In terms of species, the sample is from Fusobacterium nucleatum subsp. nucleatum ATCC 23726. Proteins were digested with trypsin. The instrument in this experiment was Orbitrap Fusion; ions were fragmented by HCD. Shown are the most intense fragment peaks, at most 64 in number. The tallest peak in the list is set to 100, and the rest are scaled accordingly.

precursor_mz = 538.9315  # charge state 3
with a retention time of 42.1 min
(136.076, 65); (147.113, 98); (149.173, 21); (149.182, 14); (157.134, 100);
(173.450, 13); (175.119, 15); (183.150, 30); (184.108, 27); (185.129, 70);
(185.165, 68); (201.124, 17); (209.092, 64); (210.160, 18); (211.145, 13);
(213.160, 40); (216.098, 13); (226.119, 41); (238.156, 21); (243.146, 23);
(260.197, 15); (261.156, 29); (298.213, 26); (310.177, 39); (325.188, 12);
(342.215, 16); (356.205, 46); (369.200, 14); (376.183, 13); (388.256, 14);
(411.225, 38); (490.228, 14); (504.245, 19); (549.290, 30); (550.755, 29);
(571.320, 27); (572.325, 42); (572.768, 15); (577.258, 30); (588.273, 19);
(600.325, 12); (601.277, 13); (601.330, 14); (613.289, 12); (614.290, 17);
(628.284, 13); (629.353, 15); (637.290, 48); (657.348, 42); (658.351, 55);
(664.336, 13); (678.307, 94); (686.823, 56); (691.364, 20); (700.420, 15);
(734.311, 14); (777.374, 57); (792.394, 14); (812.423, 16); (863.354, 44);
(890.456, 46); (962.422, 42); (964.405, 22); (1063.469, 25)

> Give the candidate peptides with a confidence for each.
NKVEFEREGN[Deamidated]TYK (fairly high, 95%)

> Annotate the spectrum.
136.076 = imm. Y; 147.113 = y1; 226.119 = b2-NH3; 243.146 = b2; 310.177 = y2; 325.188 = b3-NH3; 342.215 = b3; 411.225 = y3; 490.228 = y8-H2O++; 572.768 = y9++; 628.284 = y10-H2O++; 637.290 = y10++; 678.307 = y11-NH3++; 686.823 = y11++

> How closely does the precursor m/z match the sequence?
Theoretical m/z = 538.9301, thus error = +2.5 ppm.

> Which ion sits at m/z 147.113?
The peak at m/z 147.113 is assigned to y1, which represents the last residue (K), charge 1+.